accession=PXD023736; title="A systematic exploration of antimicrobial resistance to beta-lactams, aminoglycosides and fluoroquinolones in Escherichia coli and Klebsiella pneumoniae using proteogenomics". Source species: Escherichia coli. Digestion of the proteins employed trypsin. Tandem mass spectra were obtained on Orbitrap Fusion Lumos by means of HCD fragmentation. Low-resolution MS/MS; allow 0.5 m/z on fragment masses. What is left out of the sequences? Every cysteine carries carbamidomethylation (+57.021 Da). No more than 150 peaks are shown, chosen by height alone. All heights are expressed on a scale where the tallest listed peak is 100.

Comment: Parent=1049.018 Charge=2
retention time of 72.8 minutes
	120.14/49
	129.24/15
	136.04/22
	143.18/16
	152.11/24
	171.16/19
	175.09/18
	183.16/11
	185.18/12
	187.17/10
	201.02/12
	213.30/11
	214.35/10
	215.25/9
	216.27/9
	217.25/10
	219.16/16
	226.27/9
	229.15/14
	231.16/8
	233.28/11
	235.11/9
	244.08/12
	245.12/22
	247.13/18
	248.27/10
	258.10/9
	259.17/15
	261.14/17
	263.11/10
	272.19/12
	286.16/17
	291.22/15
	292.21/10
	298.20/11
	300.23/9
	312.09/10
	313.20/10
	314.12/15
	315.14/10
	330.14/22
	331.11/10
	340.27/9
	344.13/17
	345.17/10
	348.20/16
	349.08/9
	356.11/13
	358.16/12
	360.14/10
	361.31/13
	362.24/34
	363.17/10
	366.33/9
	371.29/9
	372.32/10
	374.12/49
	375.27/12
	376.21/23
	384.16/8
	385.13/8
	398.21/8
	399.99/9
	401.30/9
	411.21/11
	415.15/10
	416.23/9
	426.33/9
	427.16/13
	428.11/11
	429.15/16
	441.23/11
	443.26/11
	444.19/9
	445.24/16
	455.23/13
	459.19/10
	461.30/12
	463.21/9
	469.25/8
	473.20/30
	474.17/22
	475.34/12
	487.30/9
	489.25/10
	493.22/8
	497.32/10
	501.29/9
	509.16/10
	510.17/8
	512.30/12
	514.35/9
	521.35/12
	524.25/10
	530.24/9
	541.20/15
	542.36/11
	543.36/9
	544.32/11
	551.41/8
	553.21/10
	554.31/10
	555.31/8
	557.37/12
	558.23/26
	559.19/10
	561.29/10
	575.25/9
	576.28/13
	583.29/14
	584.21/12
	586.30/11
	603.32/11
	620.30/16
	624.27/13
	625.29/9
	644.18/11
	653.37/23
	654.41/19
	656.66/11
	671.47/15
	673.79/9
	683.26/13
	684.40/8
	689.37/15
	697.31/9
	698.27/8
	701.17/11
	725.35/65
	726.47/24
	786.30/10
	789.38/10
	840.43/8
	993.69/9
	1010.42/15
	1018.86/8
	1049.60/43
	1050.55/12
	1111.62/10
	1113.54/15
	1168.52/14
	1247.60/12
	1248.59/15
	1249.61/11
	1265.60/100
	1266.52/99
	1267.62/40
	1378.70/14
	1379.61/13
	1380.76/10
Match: FVDEEVLPGTGLDAAAFW(kyn)R
Probability: 0.85
Next best: nothing close
Elemental formula: C96H141N23O30
Backbone bonds with an ion: 13 of 18
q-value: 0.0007
Protein: Malate synthase G (glcB, P37330)
Location: 19-37
Fragment annotation: 175.09 = y1; 219.16 = a2; 229.15 = b2-H2O; 247.13 = b2; 344.13 = b3-H2O; 348.20 = y2-NH3; 362.24 = b3; 363.17 = b3 isotope; 463.21 = a4; 473.20 = b4-H2O; 512.30 = y3; 583.29 = y4; 620.30 = b5; 725.35 = y6; 726.47 = y6 isotope; 840.43 = y7; 1010.42 = y9; 1111.62 = y10; 1168.52 = y11; 1247.60 = y12-H2O; 1248.59 = y12-NH3; 1249.61 = y12-NH3 isotope; 1265.60 = y12; 1266.52 = y12 isotope; 1378.70 = y13; 1379.61 = y13 isotope